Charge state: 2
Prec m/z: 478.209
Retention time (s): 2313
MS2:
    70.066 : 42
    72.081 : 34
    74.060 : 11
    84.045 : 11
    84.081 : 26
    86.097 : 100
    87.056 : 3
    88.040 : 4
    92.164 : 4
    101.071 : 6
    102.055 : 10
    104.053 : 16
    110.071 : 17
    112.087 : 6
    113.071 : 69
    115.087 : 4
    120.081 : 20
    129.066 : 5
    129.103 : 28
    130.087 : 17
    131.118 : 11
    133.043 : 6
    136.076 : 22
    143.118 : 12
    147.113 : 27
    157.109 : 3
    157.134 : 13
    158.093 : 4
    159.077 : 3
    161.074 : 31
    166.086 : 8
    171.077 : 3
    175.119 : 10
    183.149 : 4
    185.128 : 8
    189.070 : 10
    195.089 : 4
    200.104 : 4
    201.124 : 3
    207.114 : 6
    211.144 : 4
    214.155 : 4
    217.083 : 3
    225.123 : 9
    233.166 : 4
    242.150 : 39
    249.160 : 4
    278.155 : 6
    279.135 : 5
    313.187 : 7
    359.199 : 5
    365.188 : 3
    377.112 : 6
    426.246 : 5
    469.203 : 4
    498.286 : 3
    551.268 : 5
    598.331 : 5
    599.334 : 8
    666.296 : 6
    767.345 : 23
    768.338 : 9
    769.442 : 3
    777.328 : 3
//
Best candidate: GMTDC[Carbamidomethyl]LMK
Estimated probability: 0.99
Lower-ranked matches: none
Modifications: carbamidomethylation on C5; Chemical formula: C37H66N10O13S3; Calculated monoisotopic mass: 954.3973 Da; Intensity explained: 41%; Protein: Mitochondrial glutamate carrier 2 (Slc25a18, Q9DB41); Organism: Mus musculus; Stretches of unproven order: G1-M2, C5-L6
Fragment assignments: y1 = 147.11, y2 = 278.16, y4 = 551.27, y5 = 666.30, y6 = 767.35, b2 = 189.07, y1-H2O = 129.10, y1-NH3 = 130.09, a2 = 161.07, parent-H2O^2 = 469.20, int(TDC[Carbamidomethyl]) = 377.11, immonium T = 74.06, immonium K-NH3 = 84.08, immonium L/I = 86.10, immonium D = 88.04, immonium M = 104.05, immonium C(cam) = 133.04

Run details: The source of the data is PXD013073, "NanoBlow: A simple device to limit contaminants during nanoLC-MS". The sample is from Mus musculus. Conditions of this sample: material: brain tryptic digest; dose: 100 ng peptide injected. Digestion of the proteins employed trypsin. Precursors were fragmented using HCD; instrument: Q Exactive.